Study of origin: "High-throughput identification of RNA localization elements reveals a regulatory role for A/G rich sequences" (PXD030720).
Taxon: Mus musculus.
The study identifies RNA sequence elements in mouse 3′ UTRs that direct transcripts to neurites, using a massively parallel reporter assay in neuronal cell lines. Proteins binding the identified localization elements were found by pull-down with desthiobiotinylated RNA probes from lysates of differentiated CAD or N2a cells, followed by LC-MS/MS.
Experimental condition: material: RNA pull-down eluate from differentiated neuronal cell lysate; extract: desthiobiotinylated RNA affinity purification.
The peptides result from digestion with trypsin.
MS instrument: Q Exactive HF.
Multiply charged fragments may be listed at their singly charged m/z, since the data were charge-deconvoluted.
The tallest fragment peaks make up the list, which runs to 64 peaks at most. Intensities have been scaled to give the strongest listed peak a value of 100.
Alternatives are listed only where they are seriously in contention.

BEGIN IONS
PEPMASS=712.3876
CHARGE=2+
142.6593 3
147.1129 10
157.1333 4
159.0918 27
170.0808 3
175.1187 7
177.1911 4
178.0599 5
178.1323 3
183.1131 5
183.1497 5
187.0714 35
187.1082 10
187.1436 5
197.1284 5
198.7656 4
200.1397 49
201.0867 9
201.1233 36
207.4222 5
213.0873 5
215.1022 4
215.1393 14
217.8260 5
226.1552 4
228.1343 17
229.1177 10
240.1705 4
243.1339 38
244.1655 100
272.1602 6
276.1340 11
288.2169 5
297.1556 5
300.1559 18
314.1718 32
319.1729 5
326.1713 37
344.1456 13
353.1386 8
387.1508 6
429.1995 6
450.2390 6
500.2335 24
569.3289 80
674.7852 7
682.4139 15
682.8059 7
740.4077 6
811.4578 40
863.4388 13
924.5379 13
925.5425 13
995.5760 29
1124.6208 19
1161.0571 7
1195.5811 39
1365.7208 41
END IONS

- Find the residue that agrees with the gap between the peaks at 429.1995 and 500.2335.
  The residue mass of alanine (A) is 71.0371, which matches the gap of 71.0340.

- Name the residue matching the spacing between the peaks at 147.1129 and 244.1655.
  The match is proline (P): gap 97.0526, residue mass 97.0528.

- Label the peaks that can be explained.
  244.1655 = y2, 569.3289 = y5, 811.4578 = y7, 243.1339 = internal EI, 326.1713 = internal PID, 201.1233 = internal ID-CO, 187.0714 = b2, 314.1718 = internal IEA, 995.5760 = y9, 500.2335 = b5, 1124.6208 = y10, 300.1559 = b3, 682.4139 = y6, 215.1393 = internal EI-CO, 925.5425 = y8 isotope, 924.5379 = y8, 147.1129 = y1, 229.1177 = internal ID, 201.0867 = internal EA, 429.1995 = b4, 272.1602 = a3, 213.0873 = internal DP, 226.1552 = y2-H2O

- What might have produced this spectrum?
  {"GEIEAIELPIDPK": "99%"}

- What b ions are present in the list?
  b2, b3, b4 and b5.

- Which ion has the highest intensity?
  Ion y2 is the peak at m/z 244.1655: the last 2 residues (PK), charge 1+.